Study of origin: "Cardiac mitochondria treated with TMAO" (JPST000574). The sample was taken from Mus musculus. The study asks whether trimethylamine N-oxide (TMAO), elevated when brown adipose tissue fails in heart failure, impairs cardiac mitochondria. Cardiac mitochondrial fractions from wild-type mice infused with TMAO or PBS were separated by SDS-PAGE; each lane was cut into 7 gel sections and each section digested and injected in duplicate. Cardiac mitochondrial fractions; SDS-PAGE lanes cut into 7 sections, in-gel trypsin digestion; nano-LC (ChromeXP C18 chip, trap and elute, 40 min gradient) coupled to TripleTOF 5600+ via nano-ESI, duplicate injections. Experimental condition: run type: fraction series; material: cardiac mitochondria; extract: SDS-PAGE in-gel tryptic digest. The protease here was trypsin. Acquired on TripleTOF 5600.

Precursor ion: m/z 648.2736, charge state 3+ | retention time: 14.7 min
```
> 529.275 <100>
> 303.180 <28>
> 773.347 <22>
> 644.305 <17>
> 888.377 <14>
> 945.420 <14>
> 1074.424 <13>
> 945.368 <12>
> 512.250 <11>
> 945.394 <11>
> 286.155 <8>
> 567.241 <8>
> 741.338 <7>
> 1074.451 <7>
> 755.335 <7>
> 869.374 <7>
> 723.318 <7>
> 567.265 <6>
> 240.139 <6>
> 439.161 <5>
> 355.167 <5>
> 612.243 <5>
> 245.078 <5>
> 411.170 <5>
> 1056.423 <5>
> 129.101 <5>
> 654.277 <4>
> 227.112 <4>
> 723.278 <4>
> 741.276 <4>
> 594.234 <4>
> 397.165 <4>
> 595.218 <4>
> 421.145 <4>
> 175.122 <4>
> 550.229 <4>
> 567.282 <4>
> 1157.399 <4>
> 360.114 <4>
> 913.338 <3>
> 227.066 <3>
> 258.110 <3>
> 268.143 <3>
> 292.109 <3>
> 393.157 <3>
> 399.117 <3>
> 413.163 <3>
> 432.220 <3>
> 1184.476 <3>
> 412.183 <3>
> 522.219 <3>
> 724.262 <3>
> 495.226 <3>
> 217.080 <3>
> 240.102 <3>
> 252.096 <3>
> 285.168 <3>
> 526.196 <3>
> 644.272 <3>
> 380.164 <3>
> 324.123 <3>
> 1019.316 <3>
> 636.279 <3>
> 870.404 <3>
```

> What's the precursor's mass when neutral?
(m/z − 1.00728) × 3 = 1941.799 Da.

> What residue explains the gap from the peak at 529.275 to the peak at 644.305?
With a residue mass of 115.027, aspartate (D) matches the gap of 115.030.

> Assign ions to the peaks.
175.122 [y1]; 303.180 [y2]; 432.220 [y3]; 529.275 [y4]; 644.305 [y5]; 773.347 [y6]; 888.377 [y7]; 945.394 [y8]; 1074.424 [y9]; 567.241 [b5]; 654.277 [b6]; 869.374 [b8]; 285.168 [y2-H2O]; 286.155 [y2-NH3]; 512.250 [y4-NH3]; 755.335 [y6-H2O]; 1056.423 [y9-H2O]; 1184.476 [y10-H2O]; 240.139 [b2-H2O]; 412.183 [b4-H2O]; 413.163 [b4-NH3]; 550.229 [b5-NH3]; 636.279 [b6-H2O]; 723.318 [b7-H2O]; 227.066 [internal DE-H2O]; 245.078 [internal DE]; 258.110 [internal QE]; 439.161 [internal EGDH]

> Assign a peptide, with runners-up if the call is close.
* KEGDHSSQEGDEDPEQR: 99%

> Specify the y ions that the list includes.
y1, y2, y3, y4, y5, y6, y7, y8 and y9.

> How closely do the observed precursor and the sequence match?
By calculation the m/z is 648.2718, which means an error of +2.7 ppm.

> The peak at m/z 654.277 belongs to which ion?
The peak at m/z 654.277 comes from b6, that is, the first 6 residues (KEGDHS), charge 1+.

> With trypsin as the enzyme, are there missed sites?
The sequence shows 1: after K1.